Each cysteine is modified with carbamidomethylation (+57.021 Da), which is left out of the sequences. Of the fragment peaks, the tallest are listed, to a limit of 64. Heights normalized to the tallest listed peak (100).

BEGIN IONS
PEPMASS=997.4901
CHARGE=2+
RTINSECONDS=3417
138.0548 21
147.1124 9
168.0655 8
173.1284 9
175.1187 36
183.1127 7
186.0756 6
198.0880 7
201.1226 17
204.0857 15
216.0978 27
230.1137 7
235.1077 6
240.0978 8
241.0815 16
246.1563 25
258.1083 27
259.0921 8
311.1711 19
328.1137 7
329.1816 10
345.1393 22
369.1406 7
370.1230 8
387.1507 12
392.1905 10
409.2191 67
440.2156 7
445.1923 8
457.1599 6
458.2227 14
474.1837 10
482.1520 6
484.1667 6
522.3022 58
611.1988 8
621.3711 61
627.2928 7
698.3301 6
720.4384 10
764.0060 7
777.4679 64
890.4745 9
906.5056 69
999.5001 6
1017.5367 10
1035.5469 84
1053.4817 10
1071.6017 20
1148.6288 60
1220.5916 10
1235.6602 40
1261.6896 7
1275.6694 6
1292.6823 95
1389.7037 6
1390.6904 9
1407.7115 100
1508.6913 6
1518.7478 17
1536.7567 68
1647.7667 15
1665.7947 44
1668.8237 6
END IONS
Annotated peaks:
173.1284 a2
175.1187 y1
183.1127 b2-H2O
198.0880 internal SQ-H2O
201.1226 b2
216.0978 internal SQ
230.1137 internal QE-CO
235.1077 internal YA
240.0978 internal QE-H2O
241.0815 internal EE-H2O
246.1563 y2
258.1083 internal QE
259.0921 internal EE
311.1711 b3-H2O
329.1816 b3
345.1393 internal SQE
369.1406 internal QEE-H2O
387.1507 internal QEE
392.1905 y3-NH3
409.2191 y3
440.2156 b4-H2O
458.2227 b4
474.1837 internal SQEE
522.3022 y4
621.3711 y5
720.4384 y6
777.4679 y7
906.5056 y8
1017.5367 y9-H2O
1035.5469 y9
1148.6288 y10
1235.6602 y11
1292.6823 y12
1389.7037 y13-H2O
1390.6904 y13-NH3
1407.7115 y13
1518.7478 y14-H2O
1536.7567 y14
1665.7947 y15
Assignment: LSQEEDGSLEEGVVIYAR
Est. probability: 0.99
Other contenders: n/a
PTMs: none
Explained intensity: 84%
Cleavages seen: 16 of 17
Order taken from the database: L1-S2

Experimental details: The sample was sourced from Ovis aries. Sample details: strain: hair sheep. Peptides were generated by digestion with trypsin. MS instrument: Q Exactive Plus.